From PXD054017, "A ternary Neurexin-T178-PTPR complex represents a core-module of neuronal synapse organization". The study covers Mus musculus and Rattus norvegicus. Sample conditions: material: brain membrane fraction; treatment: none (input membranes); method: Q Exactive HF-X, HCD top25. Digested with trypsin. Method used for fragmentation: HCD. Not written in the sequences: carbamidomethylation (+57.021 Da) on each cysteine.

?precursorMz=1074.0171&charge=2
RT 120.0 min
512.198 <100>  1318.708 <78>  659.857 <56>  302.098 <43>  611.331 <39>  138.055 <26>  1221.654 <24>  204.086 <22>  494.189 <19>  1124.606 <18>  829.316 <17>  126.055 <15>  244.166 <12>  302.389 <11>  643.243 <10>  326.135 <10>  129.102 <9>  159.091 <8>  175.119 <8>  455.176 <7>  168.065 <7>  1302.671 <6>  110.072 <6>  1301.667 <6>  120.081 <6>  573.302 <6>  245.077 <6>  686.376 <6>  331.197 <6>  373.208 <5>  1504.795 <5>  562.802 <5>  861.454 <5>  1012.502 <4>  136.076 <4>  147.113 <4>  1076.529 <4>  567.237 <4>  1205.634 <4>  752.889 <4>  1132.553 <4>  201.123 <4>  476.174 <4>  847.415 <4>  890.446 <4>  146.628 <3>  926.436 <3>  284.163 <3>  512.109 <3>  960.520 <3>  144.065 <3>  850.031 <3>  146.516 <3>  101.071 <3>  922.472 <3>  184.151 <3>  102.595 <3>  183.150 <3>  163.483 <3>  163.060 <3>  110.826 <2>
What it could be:
* (pyro)-QVDEGMWPPPNNLLNQSPK (0.99)
PTMs: cyclisation to pyroglutamate on the N-terminus | Chemical formula: C95H143N25O30S | Bond coverage: 12 of 18 | Source protein: SRC kinase signaling inhibitor 1 (Srcin1, Q9QWI6) | Organism: Mus musculus | Observed mass: 2146.020 Da | Residues whose order the peaks leave open: Q1-D3, P10-L13, N15-Q16
Explained peaks:
| m/z | ion |
|---|---|
| 101.071 | Imm-Q |
| 129.102 | y1-H2O |
| 147.113 | y1 |
| 159.091 | Imm-W |
| 244.166 | y2 |
| 245.077 | internal DE |
| 302.098 | internal DEG |
| 326.135 | b3 |
| 331.197 | y3 |
| 455.176 | b4 |
| 494.189 | b5-H2O |
| 512.198 | b5 |
| 562.802 | y10++ |
| 573.302 | y5 |
| 611.331 | y11++ |
| 643.243 | b6 |
| 659.857 | y12++ |
| 686.376 | y6 |
| 752.889 | y13++ |
| 829.316 | b7 |
| 1124.606 | y10 |
| 1221.654 | y11 |
| 1301.667 | y12-NH3 |
| 1302.671 | y12-NH3 13C |
| 1318.708 | y12 |
| 1504.795 | y13 |